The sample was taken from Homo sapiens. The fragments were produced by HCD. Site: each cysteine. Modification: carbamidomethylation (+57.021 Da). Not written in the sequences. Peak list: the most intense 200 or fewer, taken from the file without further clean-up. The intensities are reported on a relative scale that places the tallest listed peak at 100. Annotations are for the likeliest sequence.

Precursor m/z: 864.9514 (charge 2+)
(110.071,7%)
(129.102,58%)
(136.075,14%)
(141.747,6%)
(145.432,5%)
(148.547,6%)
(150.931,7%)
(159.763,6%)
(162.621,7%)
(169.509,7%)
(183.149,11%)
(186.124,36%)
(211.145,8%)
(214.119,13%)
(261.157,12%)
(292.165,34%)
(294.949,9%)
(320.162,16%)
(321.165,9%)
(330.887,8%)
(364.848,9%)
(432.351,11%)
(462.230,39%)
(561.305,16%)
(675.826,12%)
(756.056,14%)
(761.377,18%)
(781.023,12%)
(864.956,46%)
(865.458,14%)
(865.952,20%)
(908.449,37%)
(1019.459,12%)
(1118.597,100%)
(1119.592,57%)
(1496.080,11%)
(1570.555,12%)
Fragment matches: 261.157 is y3 +GGK; 462.230 is y6 +GGS; 561.305 is y7 +V; 761.377 is y9 +EA; 908.449 is y10 +F; 1118.597 is y12 +PL; 320.162 is b3 +YGV; 129.102 is y1-H2O; 186.124 is y2-H2O; 292.165 is a3; 864.956 is precursor 2+; 183.149 is internal PL-CO; 211.145 is internal PL; 214.119 is internal VGG; 136.075 is imm(Y); 865.458 is precursor 2+ 13C; 1119.592 is y12 13C
Putative peptide: YGVYKPLFEAVGGSGGK - very likely
Formula: C81H121N19O23
Calculated mass: 1727.8883 Da
Bond coverage: 7 of 16
Source protein: V-type proton ATPase subunit d 2 (ATP6V0D2, Q8N8Y2)
Position in protein: 271-287
Neutral mass: 1727.888 Da